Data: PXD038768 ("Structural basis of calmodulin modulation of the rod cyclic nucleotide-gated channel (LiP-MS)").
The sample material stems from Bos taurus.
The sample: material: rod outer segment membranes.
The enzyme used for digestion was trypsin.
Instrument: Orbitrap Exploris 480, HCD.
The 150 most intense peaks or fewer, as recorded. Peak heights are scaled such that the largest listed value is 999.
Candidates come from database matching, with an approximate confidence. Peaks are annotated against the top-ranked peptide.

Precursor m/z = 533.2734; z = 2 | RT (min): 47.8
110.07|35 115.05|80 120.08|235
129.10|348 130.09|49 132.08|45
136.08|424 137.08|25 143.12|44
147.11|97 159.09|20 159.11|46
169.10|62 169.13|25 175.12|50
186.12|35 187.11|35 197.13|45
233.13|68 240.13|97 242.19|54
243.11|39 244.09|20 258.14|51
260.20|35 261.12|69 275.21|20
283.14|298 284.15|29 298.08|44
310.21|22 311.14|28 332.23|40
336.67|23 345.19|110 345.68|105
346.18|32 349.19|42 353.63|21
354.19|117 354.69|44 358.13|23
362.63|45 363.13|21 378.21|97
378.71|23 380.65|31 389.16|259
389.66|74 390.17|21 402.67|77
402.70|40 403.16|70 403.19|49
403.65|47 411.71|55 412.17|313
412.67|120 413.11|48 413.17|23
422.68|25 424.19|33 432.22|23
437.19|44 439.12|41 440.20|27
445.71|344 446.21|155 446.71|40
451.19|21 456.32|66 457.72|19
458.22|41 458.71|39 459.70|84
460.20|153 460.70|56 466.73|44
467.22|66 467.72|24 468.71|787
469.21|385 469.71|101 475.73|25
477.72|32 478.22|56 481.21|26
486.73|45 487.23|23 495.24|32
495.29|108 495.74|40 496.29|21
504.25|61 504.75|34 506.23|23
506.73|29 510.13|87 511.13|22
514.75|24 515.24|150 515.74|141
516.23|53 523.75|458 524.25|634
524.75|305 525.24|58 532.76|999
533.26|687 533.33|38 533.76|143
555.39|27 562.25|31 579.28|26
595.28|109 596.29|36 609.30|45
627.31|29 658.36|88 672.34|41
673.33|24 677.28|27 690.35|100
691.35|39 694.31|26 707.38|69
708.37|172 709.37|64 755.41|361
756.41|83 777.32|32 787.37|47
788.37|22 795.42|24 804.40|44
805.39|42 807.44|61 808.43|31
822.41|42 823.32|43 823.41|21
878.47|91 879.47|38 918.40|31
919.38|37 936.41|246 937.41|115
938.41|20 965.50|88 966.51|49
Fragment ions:
ion	m/z
imm(F)	120.08
y1-H2O	129.10
y1-NH3	130.09
imm(Y)	136.08
imm(Y) 13C	137.08
y1	147.11
y2	275.21
a2	283.14
a2 13C	284.15
b2	311.14
y3	332.23
y6^2+	378.21
y6^2+ 13C	378.71
y4	495.29
y4 13C	496.29
y5	658.36
y6	755.41
y6 13C	756.41
Peptide call: YFPYYGKK
How sure: 0.98
Theoretical neutral mass: 1064.5331 Da
Explained intensity: 17%
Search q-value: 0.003
Observed mass: 1064.532 Da
Residues the ladder does not order: Y1-F2